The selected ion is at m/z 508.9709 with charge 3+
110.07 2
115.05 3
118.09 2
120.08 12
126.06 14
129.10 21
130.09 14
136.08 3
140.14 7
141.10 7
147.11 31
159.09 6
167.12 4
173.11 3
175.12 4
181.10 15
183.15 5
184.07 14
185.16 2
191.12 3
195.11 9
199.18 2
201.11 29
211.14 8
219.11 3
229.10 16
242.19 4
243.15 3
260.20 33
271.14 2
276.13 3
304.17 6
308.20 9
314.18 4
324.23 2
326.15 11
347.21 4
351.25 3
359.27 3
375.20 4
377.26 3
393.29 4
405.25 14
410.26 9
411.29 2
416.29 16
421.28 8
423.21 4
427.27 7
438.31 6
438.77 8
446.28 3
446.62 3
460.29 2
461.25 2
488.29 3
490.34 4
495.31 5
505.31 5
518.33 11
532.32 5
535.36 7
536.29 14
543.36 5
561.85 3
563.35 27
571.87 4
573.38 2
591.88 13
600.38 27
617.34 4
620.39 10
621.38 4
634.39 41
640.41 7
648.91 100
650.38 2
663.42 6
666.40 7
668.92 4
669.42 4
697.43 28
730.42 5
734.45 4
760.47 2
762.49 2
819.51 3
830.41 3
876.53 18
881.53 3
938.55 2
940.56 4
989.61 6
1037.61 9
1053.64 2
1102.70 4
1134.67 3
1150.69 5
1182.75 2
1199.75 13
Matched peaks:
immonium F	120.08
y1-H2O	129.10
y1-NH3	130.09
y1	147.11
int(PP-CO)	167.12
int(PL-CO)	183.15
int(AF-CO)	191.12
int(PP)	195.11
a2	201.11
int(PL)	211.14
int(AF)	219.11
b2	229.10
y2-H2O	242.19
y2	260.20
int(AFG)	276.13
int(FGV)	304.17
int(PPL)	308.20
int(K[+114.0429]A)	314.18
int(PLI)	324.23
b3	326.15
y3	359.27
int(AFGV)	375.20
int(PPPL)	405.25
y4	416.29
int(PPLI)	421.28
b4	423.21
y7^2+	438.77
int(K[+114.0429]AF)	461.25
y8^2+	495.31
int(PPPLI)	518.33
b5	536.29
y5	563.35
y10^2+	600.38
y6	634.39
y11^2+	648.91
int(PPLIK[+114.0429])	663.42
y12^2+	697.43
int(PPLIK[+114.0429]A)	734.45
int(PPPLIK[+114.0429])	760.47
y7	876.53
y8	989.61
y9	1102.70
y10	1199.75
Putative IDs:
  MPPPLIK[+114.0429]AFGVLK, probability 99%
Mods: a diglycine remnant of ubiquitin on K7; Precursor mass error: +0.7 ppm; Explained intensity: 69%; Backbone bonds with an ion: 12 of 12; From protein: fumarate hydratase (A0A0F7SL77); Position in protein: 79-91; Precursor neutral mass: 1523.891 Da

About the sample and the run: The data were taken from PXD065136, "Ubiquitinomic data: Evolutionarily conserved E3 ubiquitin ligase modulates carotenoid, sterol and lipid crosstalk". This sample is of Phaffia rhodozyma origin. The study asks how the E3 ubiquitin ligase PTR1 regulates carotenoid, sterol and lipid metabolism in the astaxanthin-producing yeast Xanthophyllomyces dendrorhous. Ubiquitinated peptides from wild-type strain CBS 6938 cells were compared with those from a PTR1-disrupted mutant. Recorded for this sample: strain: CBS 6938; genotype: wild type; material: cells; time: 12 h culture; extract: K-ε-GG ubiquitin remnant peptide enrichment. Digestion enzyme: trypsin. Tandem mass spectra were obtained on Q Exactive HF-X by means of HCD fragmentation.